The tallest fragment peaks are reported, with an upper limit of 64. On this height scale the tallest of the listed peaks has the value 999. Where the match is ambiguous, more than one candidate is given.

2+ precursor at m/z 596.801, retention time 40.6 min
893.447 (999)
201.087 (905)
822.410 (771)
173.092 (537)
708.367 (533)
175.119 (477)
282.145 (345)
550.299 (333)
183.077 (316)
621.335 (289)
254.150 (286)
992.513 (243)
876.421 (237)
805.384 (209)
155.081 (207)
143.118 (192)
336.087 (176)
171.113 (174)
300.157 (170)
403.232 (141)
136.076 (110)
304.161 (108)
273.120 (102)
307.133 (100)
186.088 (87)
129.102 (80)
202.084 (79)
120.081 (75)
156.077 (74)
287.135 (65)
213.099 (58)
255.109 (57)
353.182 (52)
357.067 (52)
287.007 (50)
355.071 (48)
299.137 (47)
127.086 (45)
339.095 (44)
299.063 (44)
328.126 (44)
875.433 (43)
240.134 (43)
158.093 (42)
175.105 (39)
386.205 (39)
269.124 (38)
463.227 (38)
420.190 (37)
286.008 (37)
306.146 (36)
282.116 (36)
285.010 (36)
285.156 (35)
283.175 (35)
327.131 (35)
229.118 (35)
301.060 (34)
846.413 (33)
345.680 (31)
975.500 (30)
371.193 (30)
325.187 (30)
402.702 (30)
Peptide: EAVANSAFVER, 99%
Modified residues: none; Molecular formula: C51H81N15O18; Explained intensity: 80%; Neutral mass: 1191.587 Da; Residues the ladder does not order: E1-A2
Peak identities:
120.08: immonium F
143.12: internal AV-CO
158.09: y1-NH3
171.11: internal AV
173.09: a2
175.12: y1
183.08: b2-H2O
186.09: internal AN
201.09: b2
202.08: internal NS
229.12: internal VE
255.11: internal ANS-H2O
273.12: internal ANS
282.15: b3-H2O
285.16: internal VAN
287.14: y2-NH3
300.16: b3
304.16: y2
306.15: internal SAF
345.68: y6-H2O++
353.18: b4-H2O
371.19: b4
386.21: y3-NH3
402.70: y7-H2O++
403.23: y3
420.19: internal NSAF
550.30: y4
621.34: y5
708.37: y6
805.38: y7-NH3
822.41: y7
875.43: y8-H2O
876.42: y8-NH3
893.45: y8
992.51: y9

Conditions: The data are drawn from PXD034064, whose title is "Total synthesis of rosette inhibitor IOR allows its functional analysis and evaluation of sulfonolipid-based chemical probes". The study examines the function and protein binding partners of the bacterial sulfonolipid IOR-1A, an inhibitor of rosette formation in the choanoflagellate Salpingoeca rosetta. Synthetic photoaffinity IOR probes were applied to live cells or lysates of S. rosetta and of the bacteria Algoriphagus machipongonensis and Echinicola pacifica. After UV crosslinking, probe-bound proteins were enriched and identified by chemical proteomics. Photoaffinity probe (7.5 µM) labelling with UV crosslinking, then click chemistry to biotin-TAMRA. Streptavidin enrichment with on-bead trypsin/Lys-C digestion, or in-gel digestion. Nano-LC on a 50 cm C18 column, DDA on Q Exactive Plus/HF. Protein cleavage by trypsin.